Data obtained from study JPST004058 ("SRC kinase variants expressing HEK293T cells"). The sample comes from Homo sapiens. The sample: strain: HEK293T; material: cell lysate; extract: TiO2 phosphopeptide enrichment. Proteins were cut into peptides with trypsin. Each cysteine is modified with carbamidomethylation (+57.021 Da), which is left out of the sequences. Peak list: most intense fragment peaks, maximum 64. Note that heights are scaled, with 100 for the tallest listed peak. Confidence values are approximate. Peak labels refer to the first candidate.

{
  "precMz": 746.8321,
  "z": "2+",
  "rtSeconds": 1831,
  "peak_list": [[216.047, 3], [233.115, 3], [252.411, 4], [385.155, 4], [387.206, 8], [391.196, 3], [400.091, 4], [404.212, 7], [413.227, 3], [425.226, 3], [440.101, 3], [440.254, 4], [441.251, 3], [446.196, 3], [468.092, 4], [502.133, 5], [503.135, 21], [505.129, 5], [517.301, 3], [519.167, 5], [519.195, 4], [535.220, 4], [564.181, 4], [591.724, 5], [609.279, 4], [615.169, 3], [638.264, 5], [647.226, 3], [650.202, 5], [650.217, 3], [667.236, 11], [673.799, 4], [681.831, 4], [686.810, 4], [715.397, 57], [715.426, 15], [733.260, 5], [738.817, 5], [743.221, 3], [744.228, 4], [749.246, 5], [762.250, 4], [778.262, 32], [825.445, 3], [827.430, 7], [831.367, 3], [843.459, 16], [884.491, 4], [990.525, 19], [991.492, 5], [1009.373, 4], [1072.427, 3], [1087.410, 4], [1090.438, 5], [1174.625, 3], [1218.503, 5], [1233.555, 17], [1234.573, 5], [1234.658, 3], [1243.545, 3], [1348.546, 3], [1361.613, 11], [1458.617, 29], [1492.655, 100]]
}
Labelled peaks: y3 +QEK at 404.212, y4 +I at 517.301, y6 +PT at 715.397, y7 +Q at 843.459, y8 +F at 990.525, y9 +Y(ph) at 1233.555, y10 +Q at 1361.613, b3 +MQY(ph) at 503.135, b4 +F at 650.202, b5 +Q at 778.262, y7-H2O at 825.445, y7-H2O++ at 413.227, b8-NH3 at 1072.427, prec at 1492.655, QY(ph)F internal at 519.167, QY(ph)FQ internal at 647.226
Ranking: {"MQY(ph)FQPTIQEK": "very strong, 99%"}
Mods: phosphorylation on Y3
Chemical formula: C64H98N15O22PS
Theoretical neutral mass: 1491.6469 Da
Intensity explained: 56%
Bond coverage: 7 of 10
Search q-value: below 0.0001
From protein: 5'-3' exoribonuclease 1 (XRN1, Q8IZH2)
Precursor neutral mass: 1491.650 Da
Residues whose order the peaks leave open: P6-T7, Q9-K11